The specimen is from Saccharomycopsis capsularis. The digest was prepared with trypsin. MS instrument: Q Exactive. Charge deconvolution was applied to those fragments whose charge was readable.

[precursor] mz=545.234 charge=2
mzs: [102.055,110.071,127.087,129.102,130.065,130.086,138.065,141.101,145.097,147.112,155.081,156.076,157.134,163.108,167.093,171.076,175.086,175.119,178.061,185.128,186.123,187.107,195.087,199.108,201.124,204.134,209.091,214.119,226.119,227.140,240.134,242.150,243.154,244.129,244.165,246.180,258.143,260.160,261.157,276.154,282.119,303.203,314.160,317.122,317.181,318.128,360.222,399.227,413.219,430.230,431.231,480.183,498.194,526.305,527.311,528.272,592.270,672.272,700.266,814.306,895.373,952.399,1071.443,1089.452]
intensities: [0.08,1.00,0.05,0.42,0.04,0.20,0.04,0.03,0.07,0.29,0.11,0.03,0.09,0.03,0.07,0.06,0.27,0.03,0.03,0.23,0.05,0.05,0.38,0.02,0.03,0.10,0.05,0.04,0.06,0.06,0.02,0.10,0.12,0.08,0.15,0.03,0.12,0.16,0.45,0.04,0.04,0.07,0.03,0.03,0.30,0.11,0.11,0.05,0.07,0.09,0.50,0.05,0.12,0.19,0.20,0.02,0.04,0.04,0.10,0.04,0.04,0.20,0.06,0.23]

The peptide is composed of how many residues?
It contains 9 residues.

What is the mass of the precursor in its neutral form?
With 1.00728 as the proton mass, (m/z − 1.00728) × 2 = 1088.453 Da.

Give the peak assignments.
m/z 147.11: y1 +K
m/z 276.15: y2 +E
m/z 592.27: y4 +W[Oxidation]N
m/z 895.37: y7 +SSE
m/z 952.40: y8 +G
m/z 195.09: b2 +HG
m/z 282.12: b3 +S
m/z 498.19: b5 +SE
m/z 700.27: b6 +W[Oxidation]
m/z 814.31: b7 +N
m/z 129.10: y1-H2O
m/z 130.09: y1-NH3
m/z 258.14: y2-H2O
m/z 480.18: b5-H2O
m/z 167.09: a2
m/z 672.27: a6
m/z 1089.45: prec
m/z 102.06: immonium E
m/z 110.07: immonium H

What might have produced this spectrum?
HGSSEW[Oxidation]NEK
Conf.: high, 90%
Next best: n/a

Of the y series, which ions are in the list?
y1, y2, y4, y7 and y8.

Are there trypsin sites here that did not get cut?
None.